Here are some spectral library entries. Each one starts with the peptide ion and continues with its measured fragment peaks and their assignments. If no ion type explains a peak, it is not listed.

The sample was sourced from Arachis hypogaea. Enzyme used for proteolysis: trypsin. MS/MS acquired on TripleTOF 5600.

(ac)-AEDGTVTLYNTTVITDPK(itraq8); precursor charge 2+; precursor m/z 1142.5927
415.148:165 b4
451.321:280 y1
516.201:186 b5
548.380:1000 y2
597.258:238 b6-H2O
615.266:178 b6
698.311:185 b7-H2O
764.449:155 y4
877.541:295 y5
1077.650:95 y7
1455.796:113 y10
Chance of being right: 0.99

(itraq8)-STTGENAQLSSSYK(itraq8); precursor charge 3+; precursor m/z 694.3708
136.074:378 Y immonium
392.245:186 b1
451.320:1000 y1
594.340:298 b3
651.356:196 b4
701.413:246 y3
752.410:306 a5
780.403:259 b5
788.445:296 y4
875.485:464 y5
894.453:496 b6
965.484:370 b7
1093.532:232 b8
Chance of being right: 0.99

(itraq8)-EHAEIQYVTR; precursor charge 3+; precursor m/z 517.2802
110.070:1000 H immonium
136.074:738 Y immonium
175.120:280 y1
305.214:262 whole tag
321.676:136 b3^2
434.251:862 b1
571.317:467 b2
771.394:417 b4
908.501:158 y7
979.505:157 y8
1549.826:480 prec
Chance of being right: 0.98